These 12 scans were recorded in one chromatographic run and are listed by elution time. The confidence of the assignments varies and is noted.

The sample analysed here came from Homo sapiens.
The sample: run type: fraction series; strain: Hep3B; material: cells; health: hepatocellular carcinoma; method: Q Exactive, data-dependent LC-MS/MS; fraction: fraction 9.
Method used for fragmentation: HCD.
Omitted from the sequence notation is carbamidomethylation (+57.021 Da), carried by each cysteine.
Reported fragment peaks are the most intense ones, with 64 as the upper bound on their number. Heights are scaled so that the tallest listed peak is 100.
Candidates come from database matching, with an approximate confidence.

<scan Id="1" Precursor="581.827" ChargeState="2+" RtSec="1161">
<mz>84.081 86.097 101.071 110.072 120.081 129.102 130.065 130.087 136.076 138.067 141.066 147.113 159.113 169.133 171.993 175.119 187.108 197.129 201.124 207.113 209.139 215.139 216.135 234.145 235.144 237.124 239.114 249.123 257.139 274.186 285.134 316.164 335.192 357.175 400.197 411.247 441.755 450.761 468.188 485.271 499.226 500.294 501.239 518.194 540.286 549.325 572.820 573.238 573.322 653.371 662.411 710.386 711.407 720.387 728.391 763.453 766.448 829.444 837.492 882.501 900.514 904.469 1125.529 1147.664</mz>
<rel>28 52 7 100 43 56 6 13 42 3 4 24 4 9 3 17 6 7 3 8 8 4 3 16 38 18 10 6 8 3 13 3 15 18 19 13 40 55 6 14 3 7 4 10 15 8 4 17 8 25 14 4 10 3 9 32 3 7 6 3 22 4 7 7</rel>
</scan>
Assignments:
mz,ion
147.113,y1 +K
234.145,y2 +S
335.192,y3 +T
549.325,y5 +TI
662.411,y6 +L
763.453,y7 +T
900.514,y8 +H
450.761,y8^2
500.294,y9^2 +V
400.197,b3 +YVH
501.239,b4 +T
129.102,y1-18
130.087,y1-17
216.135,y2-18
882.501,y8-18
441.755,y8-18^2
235.144,a2
572.820,precursor-18^2
573.322,precursor-17^2
197.129,TL-18 internal
215.139,TL internal
239.114,HT internal
84.081,immonium K-17
86.097,immonium L/I
110.072,immonium H
136.076,immonium Y
Leading candidate: YVHTLTITSK (confident)

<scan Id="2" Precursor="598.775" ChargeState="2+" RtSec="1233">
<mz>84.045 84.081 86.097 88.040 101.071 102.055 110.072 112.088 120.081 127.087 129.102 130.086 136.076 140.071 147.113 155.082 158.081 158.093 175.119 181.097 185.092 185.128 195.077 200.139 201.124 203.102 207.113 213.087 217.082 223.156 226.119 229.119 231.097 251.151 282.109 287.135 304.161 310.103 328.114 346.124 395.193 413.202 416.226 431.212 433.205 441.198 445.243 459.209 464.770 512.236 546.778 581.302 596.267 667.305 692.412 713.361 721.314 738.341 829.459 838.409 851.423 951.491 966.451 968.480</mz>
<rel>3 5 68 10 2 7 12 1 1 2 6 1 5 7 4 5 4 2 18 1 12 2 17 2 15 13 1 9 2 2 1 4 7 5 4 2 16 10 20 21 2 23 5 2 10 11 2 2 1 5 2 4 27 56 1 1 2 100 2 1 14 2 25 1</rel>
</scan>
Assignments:
mz,ion
175.119,y1 +R
304.161,y2 +E
433.205,y3 +E
596.267,y4 +Y
667.305,y5 +A
738.341,y6 +A
851.423,y7 +I
966.451,y8 +D
231.097,b2 +ET
346.124,b3 +D
459.209,b4 +I
158.093,y1-17
287.135,y2-17
721.314,y6-17
213.087,b2-18
328.114,b3-18
441.198,b4-18
512.236,b5-18
102.055,a1
203.102,a2
431.212,a4
185.128,IA internal
201.124,DI-28 internal
217.082,TD internal
229.119,DI internal
84.045,immonium E-18
86.097,immonium L/I
88.040,immonium D
112.088,immonium R-17
136.076,immonium Y
Leading candidate: ETDIAAYEER (confident)

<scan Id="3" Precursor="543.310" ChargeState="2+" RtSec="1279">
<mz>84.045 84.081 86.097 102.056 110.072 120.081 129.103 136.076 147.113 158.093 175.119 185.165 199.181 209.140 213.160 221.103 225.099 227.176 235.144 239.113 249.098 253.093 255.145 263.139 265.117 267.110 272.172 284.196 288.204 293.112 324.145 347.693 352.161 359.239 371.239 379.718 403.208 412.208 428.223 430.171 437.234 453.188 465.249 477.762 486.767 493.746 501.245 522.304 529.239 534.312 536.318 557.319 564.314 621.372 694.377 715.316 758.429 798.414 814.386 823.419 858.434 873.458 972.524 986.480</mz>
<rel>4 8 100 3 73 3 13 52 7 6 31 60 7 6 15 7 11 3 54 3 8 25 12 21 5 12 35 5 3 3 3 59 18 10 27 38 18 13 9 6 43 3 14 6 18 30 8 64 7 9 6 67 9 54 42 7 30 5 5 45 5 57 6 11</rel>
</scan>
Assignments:
mz,ion
175.119,y1 +R
288.204,y2 +I
359.239,y3 +A
522.304,y4 +Y
621.372,y5 +V
758.429,y6 +H
379.718,y6^2
873.458,y7 +D
437.234,y7^2
972.524,y8 +V
486.767,y8^2
213.160,b2 +LV
465.249,b4 +DH
564.314,b5 +V
798.414,b7 +YA
158.093,y1-17
428.223,y7-18^2
477.762,y8-18^2
185.165,a2
536.318,a5
225.099,DH-28 internal
253.093,DH internal
352.161,VDH internal
86.097,immonium L/I
110.072,immonium H
136.076,immonium Y
Leading candidate: LVDHVYAIR (confident)
Likely interfering peptide: VYEHWVPR, 2+, precursor 543.28. Ions: b2 263.139, y2 272.172, y3 371.239, b4 529.239, y4 557.319, y5 694.377, b5 715.316, b6 814.386, y6 823.419, y7 986.480

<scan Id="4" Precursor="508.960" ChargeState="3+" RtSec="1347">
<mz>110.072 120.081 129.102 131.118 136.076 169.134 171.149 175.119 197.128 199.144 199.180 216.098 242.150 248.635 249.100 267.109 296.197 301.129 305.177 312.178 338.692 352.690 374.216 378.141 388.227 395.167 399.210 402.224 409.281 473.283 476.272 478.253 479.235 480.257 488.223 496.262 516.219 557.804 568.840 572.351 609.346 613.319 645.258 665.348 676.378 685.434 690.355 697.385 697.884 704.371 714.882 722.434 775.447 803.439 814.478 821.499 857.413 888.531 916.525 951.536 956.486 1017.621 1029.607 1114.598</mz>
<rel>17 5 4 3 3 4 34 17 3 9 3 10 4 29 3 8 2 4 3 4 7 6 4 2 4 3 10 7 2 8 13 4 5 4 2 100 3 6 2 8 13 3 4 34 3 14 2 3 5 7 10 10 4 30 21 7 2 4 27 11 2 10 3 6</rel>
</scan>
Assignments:
mz,ion
175.119,y1 +R
312.178,y2 +H
399.210,y3 +S
496.262,y4 +P
248.635,y4^2
609.346,y5 +L
305.177,y5^2
722.434,y6 +L
821.499,y7 +V
1017.621,y9 +PV
242.150,b2 +IQ
704.371,b6
352.690,b6^2
803.439,b7 +V
402.224,b7^2
916.525,b8 +L
1029.607,b9 +L
478.253,y4-18
479.235,y4-17
568.840,y10-18^2
697.385,y12-18^2
697.884,y12-17^2
676.378,a6
775.447,a7
888.531,a8
169.134,PV-28 internal
171.149,VV-28 internal
197.128,PV internal
199.144,VV internal
249.100,EH-18 internal
267.109,EH internal
296.197,PVV internal
395.167,QEH internal
409.281,PVVL internal
110.072,immonium H
Leading candidate: IQEHPVVLLPSHR (confident)

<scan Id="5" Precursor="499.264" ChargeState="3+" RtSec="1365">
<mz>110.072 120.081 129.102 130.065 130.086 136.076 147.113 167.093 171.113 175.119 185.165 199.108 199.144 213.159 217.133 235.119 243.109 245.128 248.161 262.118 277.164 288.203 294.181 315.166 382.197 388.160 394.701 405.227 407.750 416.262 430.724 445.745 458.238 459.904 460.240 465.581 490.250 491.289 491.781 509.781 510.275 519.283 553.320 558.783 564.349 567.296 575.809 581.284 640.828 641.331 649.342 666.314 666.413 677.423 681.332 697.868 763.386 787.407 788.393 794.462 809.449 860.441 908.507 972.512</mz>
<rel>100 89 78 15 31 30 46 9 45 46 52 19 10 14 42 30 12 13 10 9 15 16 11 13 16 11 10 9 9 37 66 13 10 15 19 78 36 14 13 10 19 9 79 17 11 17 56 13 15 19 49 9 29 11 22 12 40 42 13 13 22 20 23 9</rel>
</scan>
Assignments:
mz,ion
175.119,y1 +R
288.203,y2 +L
416.262,y3 +Q
553.320,y4 +H
277.164,y4^2
794.462,y6 +QL
908.507,y7 +N
575.809,y9^2 +NQ
649.342,y10^2 +F
697.868,y11^2 +P
465.581,y11^3
199.108,b2 +TP
510.275,y8-17^2
567.296,y9-17^2
640.828,y10-17^2
171.113,a2
217.133,PF-28 internal
243.109,NQ internal
245.128,PF internal
262.118,FN internal
110.072,immonium H
120.081,immonium F
641.331,y10-17^2 M+1
Leading candidate: TPFNQNQLHQLR (confident)

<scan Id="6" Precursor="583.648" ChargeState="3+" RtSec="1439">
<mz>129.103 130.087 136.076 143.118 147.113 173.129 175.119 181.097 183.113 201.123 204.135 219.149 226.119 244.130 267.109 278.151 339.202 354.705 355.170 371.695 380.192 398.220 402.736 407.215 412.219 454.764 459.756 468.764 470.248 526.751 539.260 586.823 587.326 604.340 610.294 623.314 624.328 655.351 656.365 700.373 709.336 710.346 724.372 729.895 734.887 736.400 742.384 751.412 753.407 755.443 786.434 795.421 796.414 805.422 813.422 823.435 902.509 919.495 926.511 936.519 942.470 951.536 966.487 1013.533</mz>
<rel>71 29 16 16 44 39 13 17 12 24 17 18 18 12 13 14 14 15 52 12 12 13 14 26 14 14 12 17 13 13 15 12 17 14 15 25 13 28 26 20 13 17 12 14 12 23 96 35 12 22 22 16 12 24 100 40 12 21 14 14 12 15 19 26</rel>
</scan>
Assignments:
mz,ion
147.113,y1 +K
204.135,y2 +G
655.351,y6
742.384,y7 +S
371.695,y7^2
813.422,y8 +A
407.215,y8^2
926.511,y9 +L
1013.533,y10 +S
753.407,y14^2
244.130,b2 +DK
623.314,b5 +HEL
736.400,b6 +L
823.435,b7 +S
412.219,b7^2
936.519,b8 +L
468.764,b8^2
129.103,y1-18
130.087,y1-17
724.372,y7-18
795.421,y8-18
226.119,b2-18
805.422,b7-18
919.495,b8-17
459.756,b8-18^2
173.129,LS-28 internal
183.113,LS-18 internal
201.123,LS internal
267.109,HE internal
380.192,HEL internal
Leading candidate: DKHELLSLASSNHLGK (confident)

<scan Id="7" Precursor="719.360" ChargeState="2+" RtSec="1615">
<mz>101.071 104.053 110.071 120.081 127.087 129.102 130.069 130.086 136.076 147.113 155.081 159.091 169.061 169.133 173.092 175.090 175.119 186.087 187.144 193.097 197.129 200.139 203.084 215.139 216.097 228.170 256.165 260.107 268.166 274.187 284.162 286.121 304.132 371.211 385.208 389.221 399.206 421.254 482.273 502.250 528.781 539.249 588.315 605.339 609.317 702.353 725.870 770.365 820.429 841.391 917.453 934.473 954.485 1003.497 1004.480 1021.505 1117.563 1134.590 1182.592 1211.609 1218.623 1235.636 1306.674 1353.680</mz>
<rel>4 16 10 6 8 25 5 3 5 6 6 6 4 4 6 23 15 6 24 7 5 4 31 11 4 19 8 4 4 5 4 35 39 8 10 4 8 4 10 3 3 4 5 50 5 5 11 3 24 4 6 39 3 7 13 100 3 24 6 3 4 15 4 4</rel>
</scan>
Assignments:
mz,ion
175.119,y1 +R
274.187,y2 +V
421.254,y3 +F
605.339,y5 +PS
820.429,y7 +TN
934.473,y8 +N
1021.505,y9 +S
1134.590,y10 +L
1235.636,y11 +T
1306.674,y12 +A
203.084,b2 +MA
304.132,b3 +T
588.315,y5-17
702.353,y6-17
917.453,y8-17
1003.497,y9-18
1004.480,y9-17
502.250,y9-18^2
1117.563,y10-17
609.317,y11-18^2
286.121,b3-18
399.206,b4-18
175.090,a2
155.081,AT-18 internal
173.092,AT internal
187.144,TL-28 internal
197.129,TL-18 internal
215.139,TL internal
216.097,NT internal
104.053,immonium M
120.081,immonium F
Leading candidate: MATLSNTNPSFVR (confident)

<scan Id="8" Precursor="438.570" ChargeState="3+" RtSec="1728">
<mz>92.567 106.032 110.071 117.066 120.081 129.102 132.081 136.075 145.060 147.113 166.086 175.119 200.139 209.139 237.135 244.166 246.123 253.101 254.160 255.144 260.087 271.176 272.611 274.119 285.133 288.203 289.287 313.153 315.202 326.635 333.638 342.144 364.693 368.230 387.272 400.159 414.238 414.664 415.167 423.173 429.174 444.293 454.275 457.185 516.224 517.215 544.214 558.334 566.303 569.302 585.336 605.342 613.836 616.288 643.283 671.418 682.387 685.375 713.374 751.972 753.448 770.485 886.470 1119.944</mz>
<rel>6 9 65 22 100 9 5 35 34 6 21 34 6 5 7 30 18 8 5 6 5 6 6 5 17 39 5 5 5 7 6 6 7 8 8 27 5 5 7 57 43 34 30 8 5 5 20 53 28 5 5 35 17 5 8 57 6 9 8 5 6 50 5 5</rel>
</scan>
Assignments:
mz,ion
175.119,y1 +R
288.203,y2 +L
387.272,y3 +V
444.293,y4 +G
558.334,y5 +N
671.418,y6 +I
770.485,y7 +V
454.275,y8^2 +H
613.836,y11^2 +GDF
145.060,b2 +SG
260.087,b3 +D
544.214,b5 +FH
272.611,b5^2
643.283,b6 +V
271.176,y2-17
117.066,a2
209.139,HV-28 internal
237.135,HV internal
285.133,FH internal
400.159,DFH internal
457.185,GDFH internal
110.071,immonium H
120.081,immonium F
Leading candidate: SGDFHVINGVLR (confident)

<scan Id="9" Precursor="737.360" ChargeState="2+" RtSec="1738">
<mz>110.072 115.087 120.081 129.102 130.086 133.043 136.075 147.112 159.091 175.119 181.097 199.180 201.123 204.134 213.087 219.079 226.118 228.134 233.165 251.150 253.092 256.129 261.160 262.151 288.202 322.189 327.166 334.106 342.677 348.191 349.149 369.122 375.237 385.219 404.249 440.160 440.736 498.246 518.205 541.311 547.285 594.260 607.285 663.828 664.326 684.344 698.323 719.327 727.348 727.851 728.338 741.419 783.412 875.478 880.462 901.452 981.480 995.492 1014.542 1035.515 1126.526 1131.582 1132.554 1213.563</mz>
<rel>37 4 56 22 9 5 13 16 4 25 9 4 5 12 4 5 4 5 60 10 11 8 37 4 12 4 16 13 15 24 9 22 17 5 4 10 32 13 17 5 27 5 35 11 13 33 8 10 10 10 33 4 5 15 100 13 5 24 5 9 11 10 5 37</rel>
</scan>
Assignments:
mz,ion
175.119,y1 +R
262.151,y2 +S
375.237,y3 +I
547.285,y5 +GD
684.344,y6 +H
342.677,y6^2
783.412,y7 +V
880.462,y8 +P
440.736,y8^2
995.492,y9 +D
498.246,y9^2
1126.526,y10 +M
1213.563,y11 +S
607.285,y11^2
663.828,y12^2 +L
261.160,b2 +FL
348.191,b3 +S
594.260,b5 +MD
233.165,a2
201.123,LS internal
213.087,DP internal
219.079,SM internal
334.106,SMD internal
110.072,immonium H
120.081,immonium F
664.326,y12^2 M+1
Leading candidate: FLSMDPVHGDISR (confident)

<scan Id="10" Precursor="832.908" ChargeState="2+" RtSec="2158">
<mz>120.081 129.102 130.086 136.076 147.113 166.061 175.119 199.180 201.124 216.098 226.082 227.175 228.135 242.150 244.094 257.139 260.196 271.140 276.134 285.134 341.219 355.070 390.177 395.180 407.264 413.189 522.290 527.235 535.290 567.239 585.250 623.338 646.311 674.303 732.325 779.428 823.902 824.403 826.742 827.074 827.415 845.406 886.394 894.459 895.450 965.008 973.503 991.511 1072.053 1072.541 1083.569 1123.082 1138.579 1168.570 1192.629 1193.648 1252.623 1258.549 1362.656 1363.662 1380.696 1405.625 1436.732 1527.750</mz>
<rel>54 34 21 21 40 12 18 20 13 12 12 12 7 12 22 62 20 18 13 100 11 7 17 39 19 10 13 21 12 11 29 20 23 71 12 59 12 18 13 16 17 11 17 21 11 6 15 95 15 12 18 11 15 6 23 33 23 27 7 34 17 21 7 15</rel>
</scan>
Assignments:
mz,ion
147.113,y1 +K
260.196,y2 +I
407.264,y3 +F
522.290,y4 +D
623.338,y5 +T
779.428,y7 +GV
894.459,y8 +N[Deamidated]
991.511,y9 +P
1138.579,y10 +F
1252.623,y11 +N
1380.696,y12 +Q
1527.750,y13 +F
285.134,b2 +HF
413.189,b3 +Q
527.235,b4 +N
674.303,b5 +F
886.394,b7 +PN[Deamidated]
1258.549,b11
1405.625,b12 +F
129.102,y1-18
130.086,y1-17
973.503,y9-18
1362.656,y12-18
1363.662,y12-17
395.180,b3-18
257.139,a2
646.311,a5
823.902,precursor-18^2
824.403,precursor-17^2
201.124,VT internal
276.134,FQ internal
390.177,FQN internal
585.250,PN[Deamidated]GVTD internal
120.081,immonium F
Leading candidate: HFQNFPN[Deamidated]GVTDFIK (confident)

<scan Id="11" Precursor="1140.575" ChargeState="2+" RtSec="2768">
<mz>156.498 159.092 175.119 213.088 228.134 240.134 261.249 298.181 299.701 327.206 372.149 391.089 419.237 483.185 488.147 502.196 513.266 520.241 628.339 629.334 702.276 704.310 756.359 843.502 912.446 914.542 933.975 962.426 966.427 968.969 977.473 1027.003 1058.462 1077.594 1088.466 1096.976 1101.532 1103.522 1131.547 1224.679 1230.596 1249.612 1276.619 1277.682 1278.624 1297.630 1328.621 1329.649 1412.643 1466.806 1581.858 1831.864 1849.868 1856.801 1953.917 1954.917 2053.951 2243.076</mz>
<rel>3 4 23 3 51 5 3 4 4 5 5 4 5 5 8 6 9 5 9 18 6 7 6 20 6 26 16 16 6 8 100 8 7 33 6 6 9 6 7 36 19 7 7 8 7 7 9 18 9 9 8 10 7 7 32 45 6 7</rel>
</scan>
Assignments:
mz,ion
175.119,y1 +R
843.502,y8
914.542,y9 +A
1077.594,y10 +Y
1224.679,y11 +F
1466.806,y13 +EI
1581.858,y14 +D
1953.917,y17 +PN[Deamidated]C
977.473,y17^2
1027.003,y18^2 +V
228.134,b2 +VQ
327.206,b3 +V
968.969,y17-17^2
1131.547,precursor-18^2
213.088,PN[Deamidated] internal
391.089,N[Deamidated]CD internal
488.147,PN[Deamidated]CD internal
1954.917,y17 M+1
Leading candidate: VQVPN[Deamidated]CDEIFYAGTGNLLLR (probable)

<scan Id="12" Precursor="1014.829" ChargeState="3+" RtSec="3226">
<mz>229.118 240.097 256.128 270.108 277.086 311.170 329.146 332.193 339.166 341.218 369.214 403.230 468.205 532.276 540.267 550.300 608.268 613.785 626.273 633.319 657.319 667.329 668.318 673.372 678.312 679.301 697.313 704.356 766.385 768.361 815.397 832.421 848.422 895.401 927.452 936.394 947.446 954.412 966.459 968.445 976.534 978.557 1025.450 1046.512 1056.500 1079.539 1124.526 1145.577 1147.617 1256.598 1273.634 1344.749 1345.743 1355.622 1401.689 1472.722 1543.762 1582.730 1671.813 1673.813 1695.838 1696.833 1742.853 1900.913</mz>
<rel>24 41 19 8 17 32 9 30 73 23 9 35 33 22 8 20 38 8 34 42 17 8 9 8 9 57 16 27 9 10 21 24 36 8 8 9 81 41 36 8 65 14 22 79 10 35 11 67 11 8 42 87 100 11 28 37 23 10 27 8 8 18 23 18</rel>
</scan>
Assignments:
mz,ion
332.193,y3 +GQK
403.230,y4 +A
532.276,y5 +E
633.319,y6 +T
704.356,y7 +A
832.421,y8 +Q
947.446,y9 +D
1046.512,y10 +V
1145.577,y11 +V
1273.634,y12 +Q
1401.689,y13 +Q
1472.722,y14 +A
1543.762,y15 +A
1671.813,y17 +GA
1742.853,y18 +A
1900.913,y20 +SA
815.397,y8-17
1256.598,y12-17
240.097,b2-17
339.166,b3-17
468.205,b4-17
626.273,b6-17
697.313,b7-17
954.412,b9-17
1025.450,b10-17
1124.526,b11-17
229.118,VE internal
329.146,AQE internal
Leading candidate: QQVEGTAQEAVSAAGAAAQQVVDQATEAGQK selected as M+1 (possible); Q[Deamidated]QVEGTAQEAVSAAGAAAQQVVDQATEAGQK (unlikely)
The extra dalton could be deamidation or an isotope peak.